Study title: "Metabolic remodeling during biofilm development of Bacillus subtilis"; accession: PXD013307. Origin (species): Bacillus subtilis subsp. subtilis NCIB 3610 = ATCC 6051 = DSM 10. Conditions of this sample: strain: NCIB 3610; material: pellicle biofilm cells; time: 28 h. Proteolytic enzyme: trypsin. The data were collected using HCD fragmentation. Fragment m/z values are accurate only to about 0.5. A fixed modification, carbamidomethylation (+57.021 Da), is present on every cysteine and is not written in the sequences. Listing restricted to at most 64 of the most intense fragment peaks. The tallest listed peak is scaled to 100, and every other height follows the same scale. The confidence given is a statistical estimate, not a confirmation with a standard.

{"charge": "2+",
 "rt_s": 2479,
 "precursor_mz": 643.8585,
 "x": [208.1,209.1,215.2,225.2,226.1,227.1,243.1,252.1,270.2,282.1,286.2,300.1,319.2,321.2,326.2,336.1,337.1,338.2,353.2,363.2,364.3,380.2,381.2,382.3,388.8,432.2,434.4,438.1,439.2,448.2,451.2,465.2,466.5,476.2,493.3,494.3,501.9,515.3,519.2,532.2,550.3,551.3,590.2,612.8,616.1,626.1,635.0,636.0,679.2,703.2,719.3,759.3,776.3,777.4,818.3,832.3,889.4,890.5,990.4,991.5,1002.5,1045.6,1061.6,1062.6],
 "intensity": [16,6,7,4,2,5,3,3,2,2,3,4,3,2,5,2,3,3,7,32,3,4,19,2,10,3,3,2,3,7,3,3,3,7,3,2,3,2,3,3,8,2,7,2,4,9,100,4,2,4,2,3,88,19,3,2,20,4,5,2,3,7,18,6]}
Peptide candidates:
- QPATIPEVLYR (0.99)
Theoretical neutral mass: 1285.7030 Da | Protein: Polyketide synthase PksJ (pksJ, P40806) | Residues: 27-37
Ion assignments: 208.1 [b2-H2O+] | 321.2 [y2-NH3+] | 338.2 [y2+] | 381.2 [b4-NH3+] | 382.3 [b4-NH3+ 13C] | 388.8 [y6++] | 451.2 [y3+] | 493.3 [b5-H2O+] | 532.2 [y4-H2O+] | 550.3 [y4+] | 551.3 [y4+ 13C] | 590.2 [b6-H2O+] | 635.0 [precursor-H2O++] | 679.2 [y5+] | 719.3 [b7-H2O+] | 759.3 [y6-NH3+] | 776.3 [y6+] | 777.4 [y6+ 13C] | 889.4 [y7+] | 890.5 [y7+ 13C] | 990.4 [y8+] | 991.5 [y8+ 13C] | 1061.6 [y9+] | 1062.6 [y9+ 13C]